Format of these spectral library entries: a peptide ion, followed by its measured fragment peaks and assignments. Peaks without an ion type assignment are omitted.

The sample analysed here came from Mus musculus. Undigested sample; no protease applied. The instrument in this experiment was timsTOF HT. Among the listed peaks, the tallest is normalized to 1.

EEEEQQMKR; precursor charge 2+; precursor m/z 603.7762
595.272 (1.000) [parent-NH3(2+)]
594.773 (0.861) [parent-H2O(2+)]
690.369 (0.262) [y5]
755.276 (0.150) [b6-H2O]
562.308 (0.095) [y4]
360.138 (0.092) [a3]
948.458 (0.091) [y7]
434.257 (0.088) [y3]
645.231 (0.087) [b5]
819.414 (0.078) [y6]
886.327 (0.074) [b7-H2O]
Estimated confidence: near certain

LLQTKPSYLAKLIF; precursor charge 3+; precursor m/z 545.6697
613.870 (1.000) [b11-NH3(2+)]
704.919 (0.997) [y12(2+)]
613.373 (0.830) [b11-H2O(2+)]
631.883 (0.349) [y11-H2O(2+)]
622.378 (0.306) [b11(2+)]
461.244 (0.285) [int(PSYL)]
549.325 (0.260) [b10-H2O(2+)]
931.529 (0.254) [b8]
227.179 (0.244) [b2]
761.466 (0.215) [y13(2+)]
279.174 (0.212) [y2]
640.888 (0.209) [y11(2+)]
591.390 (0.207) [y5]
Estimated confidence: near certain

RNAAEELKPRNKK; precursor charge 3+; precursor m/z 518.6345
642.402 (1.000) [y5]
671.307 (0.433) [b6]
512.633 (0.411) [parent-H2O(3+)]
704.395 (0.221) [b12(2+)]
542.275 (0.190) [b5]
784.383 (0.152) [b7]
413.230 (0.130) [b4]
321.709 (0.125) [y5(2+)]
625.374 (0.096) [y5-NH3]
912.492 (0.072) [b8]
770.501 (0.072) [y6]
753.464 (0.071) [y6-NH3]
767.375 (0.071) [b7-NH3]
Estimated confidence: near certain